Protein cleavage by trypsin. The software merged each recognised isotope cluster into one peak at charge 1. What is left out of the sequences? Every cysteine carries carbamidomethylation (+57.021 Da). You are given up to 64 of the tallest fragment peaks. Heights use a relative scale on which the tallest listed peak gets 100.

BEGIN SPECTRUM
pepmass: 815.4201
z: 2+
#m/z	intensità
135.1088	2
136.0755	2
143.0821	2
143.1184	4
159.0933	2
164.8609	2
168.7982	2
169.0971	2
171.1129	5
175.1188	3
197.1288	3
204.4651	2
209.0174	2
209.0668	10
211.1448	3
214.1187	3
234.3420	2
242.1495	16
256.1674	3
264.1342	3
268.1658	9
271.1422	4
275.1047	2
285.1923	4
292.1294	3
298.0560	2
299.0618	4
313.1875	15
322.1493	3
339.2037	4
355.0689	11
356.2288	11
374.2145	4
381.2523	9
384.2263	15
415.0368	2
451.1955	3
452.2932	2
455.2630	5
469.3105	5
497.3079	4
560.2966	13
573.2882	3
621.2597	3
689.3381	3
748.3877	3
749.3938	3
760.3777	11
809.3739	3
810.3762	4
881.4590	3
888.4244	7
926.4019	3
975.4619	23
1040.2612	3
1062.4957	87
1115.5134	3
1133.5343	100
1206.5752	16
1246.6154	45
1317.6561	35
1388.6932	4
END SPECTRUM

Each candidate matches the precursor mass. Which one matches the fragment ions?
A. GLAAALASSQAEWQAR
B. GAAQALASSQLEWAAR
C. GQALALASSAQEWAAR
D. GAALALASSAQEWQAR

The answer is A, GLAAALASSQAEWQAR. The matched b and y ions number 17 for A, 1 for B, 2 for C and 13 for D.

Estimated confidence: 99%
Fragment matches:
143.0821 int AA
143.1184 a2
159.0933 immonium W
171.1129 b2
175.1188 y1
214.1187 int AAA
242.1495 b3
256.1674 int LAA
285.1923 a4
313.1875 b4
356.2288 a5
374.2145 y3
384.2263 b5
469.3105 a6
497.3079 b6
560.2966 y4
689.3381 y5
760.3777 y6
888.4244 y7
975.4619 y8
1062.4957 y9
1115.5134 y10-H2O
1133.5343 y10
1246.6154 y11
1317.6561 y12
1388.6932 y13